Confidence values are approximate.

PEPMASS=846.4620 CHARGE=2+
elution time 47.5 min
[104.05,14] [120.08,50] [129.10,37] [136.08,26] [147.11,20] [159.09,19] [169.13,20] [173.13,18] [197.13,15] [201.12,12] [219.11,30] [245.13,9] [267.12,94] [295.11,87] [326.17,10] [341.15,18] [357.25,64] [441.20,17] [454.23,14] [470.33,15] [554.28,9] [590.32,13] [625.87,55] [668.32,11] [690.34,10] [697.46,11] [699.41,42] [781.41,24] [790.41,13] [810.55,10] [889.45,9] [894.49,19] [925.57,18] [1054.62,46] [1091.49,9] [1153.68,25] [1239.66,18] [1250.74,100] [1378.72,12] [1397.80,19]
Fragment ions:
147.11,y1
357.25,y3
470.33,y4
697.46,y6
810.55,y7
925.57,y8
1054.62,y9
1153.68,y10
1250.74,y11
625.87,y11 2+
1397.80,y12
699.41,y12 2+
295.11,b2
129.10,y1-H2O
1091.49,b9-H2O
267.12,a2
169.13,internal PV-CO
197.13,internal PV
245.13,internal FP
326.17,internal PVE
441.20,internal PVED
554.28,internal PVEDI
668.32,internal PVEDIN
104.05,M immonium
120.08,F immonium
136.08,Y immonium
Sequences that fit:
- YMFPVEDINLLPLK	99%
Formula: C81H126N16O21S
Calculated mass: 1690.9004 Da
Error: +5.3 ppm
Intensity explained: 79%
From protein: 6-pyruvoyl tetrahydropterin synthase (MMP1250, Q6LXU7)
Protein's organism: Methanococcus maripaludis
Residues whose order the peaks leave open: Y1-M2, N9-L10, P12-L13

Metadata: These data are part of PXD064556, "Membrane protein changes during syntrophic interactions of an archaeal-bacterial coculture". The study covers Nitratidesulfovibrio vulgaris str. Hildenborough and Methanococcus maripaludis S2. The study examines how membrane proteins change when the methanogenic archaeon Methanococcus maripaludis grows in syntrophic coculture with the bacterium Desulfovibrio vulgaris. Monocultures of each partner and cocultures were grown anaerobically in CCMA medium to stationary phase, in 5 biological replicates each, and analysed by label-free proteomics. Conditions of this sample: treatment: monoculture; material: whole cells; medium: CCMA medium, anaerobic, 37 °C; time: stationary phase. The digestion used trypsin. The spectra come from Orbitrap Exploris 480, and fragmentation was by HCD.